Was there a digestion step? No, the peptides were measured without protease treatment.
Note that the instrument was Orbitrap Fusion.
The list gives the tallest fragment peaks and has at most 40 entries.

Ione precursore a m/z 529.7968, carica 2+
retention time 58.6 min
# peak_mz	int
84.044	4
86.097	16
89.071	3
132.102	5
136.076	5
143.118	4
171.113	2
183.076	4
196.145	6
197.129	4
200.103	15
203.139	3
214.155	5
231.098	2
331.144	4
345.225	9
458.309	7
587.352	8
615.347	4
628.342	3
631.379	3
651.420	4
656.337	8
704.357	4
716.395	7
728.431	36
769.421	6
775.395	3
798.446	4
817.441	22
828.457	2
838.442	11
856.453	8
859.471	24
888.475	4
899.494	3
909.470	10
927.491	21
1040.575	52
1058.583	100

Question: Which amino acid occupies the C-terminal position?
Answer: Leucine or isoleucine [L/I].

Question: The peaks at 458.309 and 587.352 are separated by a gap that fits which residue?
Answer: Here the gap is 129.043, a match for glutamate (E) with its residue mass of 129.043.

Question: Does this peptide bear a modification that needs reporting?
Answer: None to report.

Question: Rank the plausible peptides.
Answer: QLTEEIGRL
Confidence: 99%

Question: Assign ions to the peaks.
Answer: Imm-E-H2O (84.044), Imm-L/I (86.097), y1+ (132.102), a2+ (214.155), y3+ (345.225), y4+ (458.309), y5+ (587.352), y6+ (716.395), y7+ (817.441), a8+ (899.494), b8+ (927.491), precursor+ (1058.583)

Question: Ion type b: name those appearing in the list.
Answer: b8.

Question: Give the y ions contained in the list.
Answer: y1, y3, y4, y5, y6 and y7.